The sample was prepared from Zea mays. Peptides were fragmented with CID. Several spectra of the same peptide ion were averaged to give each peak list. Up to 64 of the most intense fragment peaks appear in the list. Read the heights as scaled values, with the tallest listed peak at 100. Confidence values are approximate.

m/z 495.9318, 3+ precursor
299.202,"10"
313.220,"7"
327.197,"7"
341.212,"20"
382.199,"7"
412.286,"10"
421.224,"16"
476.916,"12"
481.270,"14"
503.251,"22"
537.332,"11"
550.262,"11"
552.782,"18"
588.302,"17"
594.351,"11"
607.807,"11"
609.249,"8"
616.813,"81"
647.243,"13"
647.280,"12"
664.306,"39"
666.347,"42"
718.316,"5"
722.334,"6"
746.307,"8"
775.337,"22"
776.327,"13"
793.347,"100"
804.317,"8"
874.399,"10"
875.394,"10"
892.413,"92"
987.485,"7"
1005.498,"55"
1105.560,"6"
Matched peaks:
327.20 → int VGAV
341.21 → int GAVL
382.20 → b5+
421.22 → y3+
476.92 → y13+++
481.27 → b6+
503.25 → y8++
537.33 → int PVGAVL
550.26 → y4+
552.78 → y9++
588.30 → y10++
594.35 → b7+
607.81 → y11-H2O++
616.81 → y11++
647.28 → y5-NH3+
664.31 → y5+
666.35 → y12++
775.34 → y6-H2O+
776.33 → y6-NH3+
793.35 → y6+
874.40 → y7-H2O+
875.39 → y7-NH3+
892.41 → y7+
987.49 → y8-H2O+
1005.50 → y8+
Matches:
  GPVGAVLVENEHHK [0.99]
Formula: C65H104N20O20 | Intensity explained: 89%